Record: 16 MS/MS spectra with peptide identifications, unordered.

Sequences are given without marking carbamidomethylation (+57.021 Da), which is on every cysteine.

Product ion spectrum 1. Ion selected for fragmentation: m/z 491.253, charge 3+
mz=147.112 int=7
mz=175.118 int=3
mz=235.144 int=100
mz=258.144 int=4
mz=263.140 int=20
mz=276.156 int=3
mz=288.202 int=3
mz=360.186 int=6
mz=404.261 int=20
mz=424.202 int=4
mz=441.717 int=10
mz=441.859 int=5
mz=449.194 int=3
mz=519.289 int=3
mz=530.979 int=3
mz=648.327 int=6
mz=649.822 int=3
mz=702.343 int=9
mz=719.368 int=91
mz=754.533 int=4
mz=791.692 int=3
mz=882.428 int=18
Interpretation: EFLTVYNTLSER
Est. probability: 90%
Share of listed intensity explained: 79%
Protein: Mitochondrial import inner membrane translocase subunit Tim10B (tin-9.2, Q9Y0V2)
Residues: 12-23
What each peak is:
mz,ion
175.12,y1
235.14,int VY-CO
263.14,int VY
360.19,y6++
441.72,y7++
702.34,y6-NH3
719.37,y6
882.43,y7

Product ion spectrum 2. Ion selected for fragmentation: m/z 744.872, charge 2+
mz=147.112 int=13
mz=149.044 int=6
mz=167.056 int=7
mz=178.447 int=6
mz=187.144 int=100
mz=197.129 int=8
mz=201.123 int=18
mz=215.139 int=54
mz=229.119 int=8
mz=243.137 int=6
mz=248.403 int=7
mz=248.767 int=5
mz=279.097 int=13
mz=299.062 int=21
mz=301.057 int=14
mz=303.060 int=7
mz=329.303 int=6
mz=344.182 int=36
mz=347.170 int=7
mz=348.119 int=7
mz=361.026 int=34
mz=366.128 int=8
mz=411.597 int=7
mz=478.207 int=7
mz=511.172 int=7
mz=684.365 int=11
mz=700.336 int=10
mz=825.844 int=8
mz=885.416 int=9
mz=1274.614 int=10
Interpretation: TIEIFGQFYNEK
Est. probability: 90%
Share of listed intensity explained: 54%
Protein: Cullin-1 (cul-1, Q17389)
Residues: 567-578
What each peak is:
mz,ion
147.11,y1
187.14,a2
197.13,b2-H2O
215.14,b2
243.14,int IE
344.18,b3
700.34,y5
885.42,y7
1274.61,y10

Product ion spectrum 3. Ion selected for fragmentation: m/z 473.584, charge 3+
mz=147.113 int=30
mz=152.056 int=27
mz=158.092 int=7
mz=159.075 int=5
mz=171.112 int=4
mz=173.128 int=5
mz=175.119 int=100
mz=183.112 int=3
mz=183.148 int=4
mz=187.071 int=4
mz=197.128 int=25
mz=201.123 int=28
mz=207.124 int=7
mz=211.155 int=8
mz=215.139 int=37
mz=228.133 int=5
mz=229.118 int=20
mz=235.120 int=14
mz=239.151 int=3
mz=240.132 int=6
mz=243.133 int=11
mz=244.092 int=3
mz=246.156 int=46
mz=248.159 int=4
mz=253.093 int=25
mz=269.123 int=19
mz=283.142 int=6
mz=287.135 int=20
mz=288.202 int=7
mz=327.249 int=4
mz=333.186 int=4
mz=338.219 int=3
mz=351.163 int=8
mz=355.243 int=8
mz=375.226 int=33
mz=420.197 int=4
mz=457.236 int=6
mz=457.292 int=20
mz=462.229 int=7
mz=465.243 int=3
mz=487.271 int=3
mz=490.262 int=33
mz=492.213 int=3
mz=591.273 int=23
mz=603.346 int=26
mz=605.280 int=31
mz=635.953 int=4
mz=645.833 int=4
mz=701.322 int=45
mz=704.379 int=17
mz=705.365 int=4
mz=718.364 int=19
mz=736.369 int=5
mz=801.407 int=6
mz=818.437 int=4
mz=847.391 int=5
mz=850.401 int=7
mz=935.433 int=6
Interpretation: KIELPHPNEDAR
Est. probability: 90%
Share of listed intensity explained: 26%
Protein: 26S protease regulatory subunit 6A (rpt-5, O76371)
Residues: 342-353
What each peak is:
mz,ion
158.09,y1-NH3
175.12,y1
246.16,y2
351.16,y6++
645.83,y11++
701.32,y6
935.43,y8

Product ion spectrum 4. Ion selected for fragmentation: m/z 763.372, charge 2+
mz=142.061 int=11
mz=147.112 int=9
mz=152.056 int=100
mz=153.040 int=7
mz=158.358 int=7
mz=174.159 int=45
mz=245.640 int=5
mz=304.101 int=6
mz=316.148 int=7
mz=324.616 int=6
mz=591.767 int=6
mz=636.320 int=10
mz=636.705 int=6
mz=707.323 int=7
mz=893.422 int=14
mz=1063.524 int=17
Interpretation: ISDFGLSVNESETK
Est. probability: 90%
Share of listed intensity explained: 21%
What each peak is:
mz,ion
147.11,y1
316.15,b3
707.32,y6
893.42,y8
1063.52,y10

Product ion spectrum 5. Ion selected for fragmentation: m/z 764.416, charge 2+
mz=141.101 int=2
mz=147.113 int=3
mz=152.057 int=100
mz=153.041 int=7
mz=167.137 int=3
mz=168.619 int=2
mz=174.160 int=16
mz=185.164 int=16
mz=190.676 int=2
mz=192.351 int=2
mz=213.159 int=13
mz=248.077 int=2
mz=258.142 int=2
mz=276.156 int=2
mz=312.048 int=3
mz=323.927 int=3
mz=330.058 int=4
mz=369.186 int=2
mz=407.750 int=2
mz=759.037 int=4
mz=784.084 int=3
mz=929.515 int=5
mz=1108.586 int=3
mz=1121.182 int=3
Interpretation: LVEEQDGGILVVEK
Est. probability: 90%
Share of listed intensity explained: 22%
Protein: Ubiquitin carboxyl-terminal hydrolase 7 (math-33, Q7JKC3)
Residues: 773-786
What each peak is:
mz,ion
147.11,y1
185.16,a2
213.16,b2
258.14,y2-H2O
276.16,y2
407.75,y8++
929.52,y9

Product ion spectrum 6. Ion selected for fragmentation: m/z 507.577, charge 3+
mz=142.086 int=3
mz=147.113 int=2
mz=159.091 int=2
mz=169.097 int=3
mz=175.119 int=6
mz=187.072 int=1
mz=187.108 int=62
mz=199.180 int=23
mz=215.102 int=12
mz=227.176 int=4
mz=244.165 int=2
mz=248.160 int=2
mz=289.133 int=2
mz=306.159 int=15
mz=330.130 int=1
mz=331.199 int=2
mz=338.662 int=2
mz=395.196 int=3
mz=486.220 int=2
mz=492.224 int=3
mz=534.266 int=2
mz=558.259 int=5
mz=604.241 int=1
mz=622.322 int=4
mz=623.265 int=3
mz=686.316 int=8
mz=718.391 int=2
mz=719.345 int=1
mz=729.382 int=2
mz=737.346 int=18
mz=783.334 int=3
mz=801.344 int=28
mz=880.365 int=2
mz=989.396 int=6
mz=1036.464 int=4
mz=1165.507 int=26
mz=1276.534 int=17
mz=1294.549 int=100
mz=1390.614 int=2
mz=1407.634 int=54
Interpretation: IIEEREQMGEMR
Est. probability: 99%
Share of listed intensity explained: 60%
Protein: Serine/threonine-protein kinase SULU (kin-18, P46549)
Residues: 922-933
What each peak is:
mz,ion
175.12,y1
187.07,int GE
199.18,a2
227.18,b2
289.13,y2-NH3
306.16,y2
492.22,y4
623.27,y5
880.37,y7
1036.46,y8
1165.51,y9
1276.53,y10-H2O
1294.55,y10
1390.61,y11-NH3
1407.63,y11

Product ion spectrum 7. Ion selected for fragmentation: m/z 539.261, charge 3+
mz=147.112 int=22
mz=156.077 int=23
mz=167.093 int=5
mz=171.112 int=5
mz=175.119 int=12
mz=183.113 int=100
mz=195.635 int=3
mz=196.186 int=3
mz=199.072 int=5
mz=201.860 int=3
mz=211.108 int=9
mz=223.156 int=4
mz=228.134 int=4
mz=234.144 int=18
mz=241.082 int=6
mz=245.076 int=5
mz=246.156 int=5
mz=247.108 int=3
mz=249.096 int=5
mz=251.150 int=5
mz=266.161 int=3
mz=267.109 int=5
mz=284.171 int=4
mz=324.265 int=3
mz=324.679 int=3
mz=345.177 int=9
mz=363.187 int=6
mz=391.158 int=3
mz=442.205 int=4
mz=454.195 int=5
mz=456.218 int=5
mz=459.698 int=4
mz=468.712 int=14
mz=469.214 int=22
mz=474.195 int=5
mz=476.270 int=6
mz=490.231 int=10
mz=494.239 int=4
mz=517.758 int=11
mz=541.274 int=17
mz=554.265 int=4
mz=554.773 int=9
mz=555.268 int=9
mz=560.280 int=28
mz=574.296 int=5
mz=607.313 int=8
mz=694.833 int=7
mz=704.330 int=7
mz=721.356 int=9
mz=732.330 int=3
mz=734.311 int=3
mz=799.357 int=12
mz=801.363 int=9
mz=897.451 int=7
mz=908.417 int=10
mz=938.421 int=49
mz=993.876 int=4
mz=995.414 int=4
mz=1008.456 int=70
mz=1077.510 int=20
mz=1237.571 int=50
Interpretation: [Gln->pyro-Glu]-QVEELHDQIEQHK
Est. probability: 99%
Share of listed intensity explained: 26%
Protein: Myosin-11 (nmy-1, Q20641)
Residues: 1203-1215
What each peak is:
mz,ion
147.11,y1
183.11,a2
211.11,b2
266.16,y2-H2O
284.17,y2
494.24,int LHDQ
517.76,y8++
541.27,y4
574.30,y9++
694.83,y11-NH3++
897.45,y7

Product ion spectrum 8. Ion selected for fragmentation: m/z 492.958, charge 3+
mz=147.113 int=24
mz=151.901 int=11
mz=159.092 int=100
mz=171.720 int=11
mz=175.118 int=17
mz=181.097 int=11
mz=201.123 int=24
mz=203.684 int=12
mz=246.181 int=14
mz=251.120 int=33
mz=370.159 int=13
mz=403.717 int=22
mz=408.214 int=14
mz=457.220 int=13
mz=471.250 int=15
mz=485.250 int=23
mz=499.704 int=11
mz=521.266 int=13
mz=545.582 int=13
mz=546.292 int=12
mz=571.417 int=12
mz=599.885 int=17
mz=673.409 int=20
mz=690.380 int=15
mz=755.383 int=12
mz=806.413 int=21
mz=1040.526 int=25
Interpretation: MFLRGDSVILVVK
Est. probability: 90%
Share of listed intensity explained: 23%
Protein: Probable small nuclear ribonucleoprotein Sm D2 (snr-4, Q18786)
Residues: 99-111
What each peak is:
mz,ion
147.11,y1
246.18,y2
251.12,a2
571.42,y5
599.89,y11++
673.41,y12++

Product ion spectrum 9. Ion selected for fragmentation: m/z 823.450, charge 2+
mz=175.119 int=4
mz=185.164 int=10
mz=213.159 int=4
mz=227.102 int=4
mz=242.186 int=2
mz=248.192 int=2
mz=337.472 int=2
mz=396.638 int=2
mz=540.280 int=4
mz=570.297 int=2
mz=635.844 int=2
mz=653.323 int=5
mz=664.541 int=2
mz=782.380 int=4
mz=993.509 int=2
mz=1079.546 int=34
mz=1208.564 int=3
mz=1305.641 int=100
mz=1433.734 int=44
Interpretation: VIKPEPLSPDNSPPR
Est. probability: 90%
Share of listed intensity explained: 93%
Protein: BUD13 homolog (bud-13, P30640)
Residues: 92-106
What each peak is:
mz,ion
175.12,y1
185.16,a2
213.16,b2
227.10,int PE
242.19,int IK
540.28,y10++
570.30,y5
653.32,y12++
782.38,y7
1079.55,y10
1305.64,y12
1433.73,y13

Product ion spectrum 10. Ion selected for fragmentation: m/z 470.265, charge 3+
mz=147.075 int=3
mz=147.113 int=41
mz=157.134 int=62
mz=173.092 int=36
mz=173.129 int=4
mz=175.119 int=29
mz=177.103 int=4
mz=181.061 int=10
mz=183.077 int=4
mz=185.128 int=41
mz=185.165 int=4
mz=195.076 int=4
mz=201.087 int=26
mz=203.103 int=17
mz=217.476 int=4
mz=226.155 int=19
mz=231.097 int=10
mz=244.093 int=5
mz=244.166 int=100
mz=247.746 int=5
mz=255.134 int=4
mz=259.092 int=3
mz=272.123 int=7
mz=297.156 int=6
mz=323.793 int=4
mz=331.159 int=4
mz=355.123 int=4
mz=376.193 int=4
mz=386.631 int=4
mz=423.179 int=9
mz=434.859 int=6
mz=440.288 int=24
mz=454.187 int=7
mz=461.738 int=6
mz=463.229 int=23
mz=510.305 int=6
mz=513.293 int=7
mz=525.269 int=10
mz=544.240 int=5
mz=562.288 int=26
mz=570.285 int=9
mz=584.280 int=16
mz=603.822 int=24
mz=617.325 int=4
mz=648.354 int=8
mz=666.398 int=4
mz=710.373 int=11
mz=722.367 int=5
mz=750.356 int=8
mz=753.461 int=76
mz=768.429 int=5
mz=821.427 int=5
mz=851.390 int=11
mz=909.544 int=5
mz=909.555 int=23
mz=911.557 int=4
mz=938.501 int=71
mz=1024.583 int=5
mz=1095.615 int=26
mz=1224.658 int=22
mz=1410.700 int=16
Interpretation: LAEADGVANKPVPK
Est. probability: 99%
Share of listed intensity explained: 58%
Protein: Tubulin polyglutamylase ttll-4 (ttll-4, Q09647)
Residues: 349-362
What each peak is:
mz,ion
147.11,y1
157.13,a2
173.09,int AE-CO
183.08,int AE-H2O
185.13,b2
201.09,int AE
226.16,y2-H2O
244.09,int ADG
244.17,y2
272.12,int AEA
440.29,y4
525.27,b11-NH3++
603.82,y12-H2O++
648.35,y13++
753.46,y7
909.56,y9
1024.58,y10
1095.62,y11
1224.66,y12

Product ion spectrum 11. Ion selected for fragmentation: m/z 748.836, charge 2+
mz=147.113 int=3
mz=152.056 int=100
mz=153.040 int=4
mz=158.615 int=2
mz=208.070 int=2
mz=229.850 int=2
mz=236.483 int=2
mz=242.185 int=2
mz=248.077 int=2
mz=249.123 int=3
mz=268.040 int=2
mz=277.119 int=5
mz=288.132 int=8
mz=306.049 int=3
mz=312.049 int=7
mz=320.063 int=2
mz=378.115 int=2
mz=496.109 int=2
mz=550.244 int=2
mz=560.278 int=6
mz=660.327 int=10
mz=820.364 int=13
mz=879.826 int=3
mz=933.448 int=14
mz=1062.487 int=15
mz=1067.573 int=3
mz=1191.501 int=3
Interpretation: GTFEELCNNDAVK
Est. probability: 90%
Share of listed intensity explained: 29%
Protein: Long-chain-fatty-acid--CoA ligase (acs-13, V6CLI5)
Residues: 648-660
What each peak is:
mz,ion
147.11,y1
288.13,b3-H2O
660.33,y6
820.36,y7
933.45,y8
1062.49,y9

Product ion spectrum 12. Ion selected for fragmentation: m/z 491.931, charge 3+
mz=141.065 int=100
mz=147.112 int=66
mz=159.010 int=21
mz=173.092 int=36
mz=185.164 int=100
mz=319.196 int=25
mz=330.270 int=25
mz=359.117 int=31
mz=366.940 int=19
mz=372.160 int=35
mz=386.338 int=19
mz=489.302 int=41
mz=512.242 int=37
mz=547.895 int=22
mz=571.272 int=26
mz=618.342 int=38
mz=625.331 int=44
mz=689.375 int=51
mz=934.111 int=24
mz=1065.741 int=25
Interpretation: VIQDDLTAEGLATK
Est. probability: 90%
Share of listed intensity explained: 53%
Protein: Leucine--tRNA ligase (lars-1, Q09996)
Residues: 494-507
What each peak is:
mz,ion
147.11,y1
173.09,int TA
185.16,a2
319.20,y3
359.12,int QDD
489.30,y5
571.27,b5
618.34,y6
689.38,y7

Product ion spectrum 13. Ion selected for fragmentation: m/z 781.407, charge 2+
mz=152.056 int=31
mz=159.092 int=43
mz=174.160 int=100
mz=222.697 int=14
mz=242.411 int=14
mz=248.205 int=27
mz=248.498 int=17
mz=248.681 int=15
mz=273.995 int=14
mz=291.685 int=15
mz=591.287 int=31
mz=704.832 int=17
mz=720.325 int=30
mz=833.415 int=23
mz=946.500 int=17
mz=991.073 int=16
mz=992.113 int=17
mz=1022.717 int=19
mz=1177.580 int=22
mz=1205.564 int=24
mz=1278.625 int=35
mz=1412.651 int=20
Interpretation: LGLTCALLESGNWK
Est. probability: 90%
Share of listed intensity explained: 36%
Protein: THO complex subunit 2 (thoc-2, Q18033)
Residues: 329-342
What each peak is:
mz,ion
159.09,W immonium
591.29,y5
720.33,y6
833.42,y7
946.50,y8
1177.58,y10
1278.63,y11

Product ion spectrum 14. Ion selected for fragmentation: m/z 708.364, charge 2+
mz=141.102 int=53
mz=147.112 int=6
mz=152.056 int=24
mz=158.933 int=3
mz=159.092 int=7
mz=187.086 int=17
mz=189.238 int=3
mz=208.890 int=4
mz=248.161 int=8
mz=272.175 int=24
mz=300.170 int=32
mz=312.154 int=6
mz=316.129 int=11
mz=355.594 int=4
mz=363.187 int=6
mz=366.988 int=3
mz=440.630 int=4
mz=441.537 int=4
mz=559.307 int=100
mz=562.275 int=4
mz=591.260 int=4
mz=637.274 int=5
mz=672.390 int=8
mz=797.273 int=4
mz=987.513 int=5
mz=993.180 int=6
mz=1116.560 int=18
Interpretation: IWEWEIPVDTK
Est. probability: 99%
Share of listed intensity explained: 62%
Protein: Pre-mRNA-processing factor 17 (prp-17, O44729)
Residues: 431-441
What each peak is:
mz,ion
147.11,y1
159.09,W immonium
248.16,y2
272.18,a2
300.17,b2
312.15,int PVD
316.13,int WE
363.19,y3
559.31,y5
672.39,y6
987.51,y8
1116.56,y9

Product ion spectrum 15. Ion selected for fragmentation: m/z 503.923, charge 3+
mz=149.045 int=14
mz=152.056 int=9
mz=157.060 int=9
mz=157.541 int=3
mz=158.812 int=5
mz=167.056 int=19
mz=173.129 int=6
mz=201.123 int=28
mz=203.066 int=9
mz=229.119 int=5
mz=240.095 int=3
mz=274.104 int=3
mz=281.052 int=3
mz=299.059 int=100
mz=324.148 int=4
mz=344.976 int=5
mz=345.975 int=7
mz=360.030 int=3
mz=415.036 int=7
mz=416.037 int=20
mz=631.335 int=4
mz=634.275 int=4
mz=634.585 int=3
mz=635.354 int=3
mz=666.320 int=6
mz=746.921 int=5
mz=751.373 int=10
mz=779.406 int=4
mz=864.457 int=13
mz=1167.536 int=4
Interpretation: SDAATSLLADDRFK
Est. probability: 90%
Share of listed intensity explained: 11%
Protein: NUC153 domain-containing protein (nol-10, Q19974)
Residues: 482-495
What each peak is:
mz,ion
203.07,b2
274.10,b3
751.37,y6
864.46,y7

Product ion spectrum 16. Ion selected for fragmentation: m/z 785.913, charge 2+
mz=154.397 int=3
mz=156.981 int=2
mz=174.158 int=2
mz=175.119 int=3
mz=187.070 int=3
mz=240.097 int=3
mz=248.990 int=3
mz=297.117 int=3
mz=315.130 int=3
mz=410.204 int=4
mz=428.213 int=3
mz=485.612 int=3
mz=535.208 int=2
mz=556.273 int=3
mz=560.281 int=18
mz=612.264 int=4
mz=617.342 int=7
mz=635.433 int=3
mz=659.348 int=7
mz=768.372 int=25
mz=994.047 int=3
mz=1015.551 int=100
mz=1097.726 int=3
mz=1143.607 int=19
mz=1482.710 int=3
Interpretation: LGEQGAPTSISNQLR
Est. probability: 90%
Share of listed intensity explained: 64%
Protein: Eukaryotic translation initiation factor 6 (eif-6, O62106)
Residues: 224-238
What each peak is:
mz,ion
175.12,y1
187.07,int GE
297.12,int GEQ-H2O
315.13,int GEQ
410.20,b4-H2O
428.21,b4
556.27,b6
617.34,y5
1015.55,y9
1143.61,y11

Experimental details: The sample originates from Caenorhabditis elegans. Protein digestion was performed with trypsin. Source instrument: Q Exactive. These are deconvoluted peaks, so an ion of higher charge, the precursor included, can appear at its 1+ m/z.